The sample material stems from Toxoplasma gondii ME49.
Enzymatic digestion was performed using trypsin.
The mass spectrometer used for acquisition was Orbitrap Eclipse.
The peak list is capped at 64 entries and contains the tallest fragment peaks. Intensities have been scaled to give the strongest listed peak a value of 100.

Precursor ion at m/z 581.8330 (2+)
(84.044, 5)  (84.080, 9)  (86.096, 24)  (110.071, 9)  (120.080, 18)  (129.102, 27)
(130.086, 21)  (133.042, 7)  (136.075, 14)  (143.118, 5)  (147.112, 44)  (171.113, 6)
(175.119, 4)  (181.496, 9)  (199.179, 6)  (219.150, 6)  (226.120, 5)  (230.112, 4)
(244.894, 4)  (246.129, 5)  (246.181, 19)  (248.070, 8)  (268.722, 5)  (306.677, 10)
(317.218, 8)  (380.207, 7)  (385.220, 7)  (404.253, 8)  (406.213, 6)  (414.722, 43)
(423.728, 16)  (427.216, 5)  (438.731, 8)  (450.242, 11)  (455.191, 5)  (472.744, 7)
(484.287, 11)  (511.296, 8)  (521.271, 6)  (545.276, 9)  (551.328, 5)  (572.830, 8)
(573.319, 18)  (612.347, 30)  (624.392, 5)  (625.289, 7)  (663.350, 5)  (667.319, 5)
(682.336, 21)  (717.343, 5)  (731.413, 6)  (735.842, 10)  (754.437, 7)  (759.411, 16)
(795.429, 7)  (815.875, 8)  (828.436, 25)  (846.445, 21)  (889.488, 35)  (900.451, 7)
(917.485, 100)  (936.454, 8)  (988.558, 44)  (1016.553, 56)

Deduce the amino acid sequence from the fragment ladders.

The 2+ precursor at m/z 581.8330 corresponds to a neutral mass of 1161.651 Da.

The y ions, taken from the C-terminus, build up from water plus a proton (19.018):
y1 147.112: +128.094 = K
y2 246.181: +99.069 = V
y3 317.218: +71.037 = A
y4 404.253: +87.035 = S
From the last y ion to the whole peptide (MH+): 758.41 = residues left unassigned

b series, reading in from the N-terminus, initial value a proton (1.007):
b? 385.220: +384.213 = residues left unassigned
b? 484.287: +99.067 = V
b? 612.347: +128.060 = Q
b? 759.411: +147.064 = F
b? 846.445: +87.034 = S
b? 917.485: +71.040 = A
b? 1016.553: +99.068 = V
Spacing between the final b ion and MH+ minus water: 128.10 = K

Result: [384.213]VQFSAVK, incomplete where a mass is shown.

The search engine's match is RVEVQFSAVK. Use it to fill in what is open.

- RVE: calculated 384.212, observed 384.213
Whole peptide: calculated 1161.651 Da, measured 1161.651.

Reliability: 99%
Annotated peaks:
m/z 917.485: b8
m/z 1016.553: b9
m/z 147.112: y1
m/z 988.558: a9
m/z 414.722: b7-H2O(2+)
m/z 889.488: a8
m/z 612.347: b5
m/z 129.102: y1-H2O
m/z 828.436: b7-H2O
m/z 846.445: b7
m/z 130.086: y1-NH3
m/z 246.181: y2
m/z 573.319: p-NH3(2+)
m/z 120.080: F immonium
m/z 759.411: b6
m/z 423.728: b7(2+)
m/z 450.242: b8-H2O(2+)
m/z 484.287: b4
m/z 306.677: b5(2+)
m/z 84.080: K-NH3 immonium
m/z 317.218: y3
m/z 572.830: p-H2O(2+)
m/z 404.253: y4
m/z 385.220: b3
m/z 380.207: b6(2+)
m/z 900.451: b8-NH3
m/z 171.113: internal AV
m/z 143.118: internal AV-CO
m/z 84.044: E-H2O immonium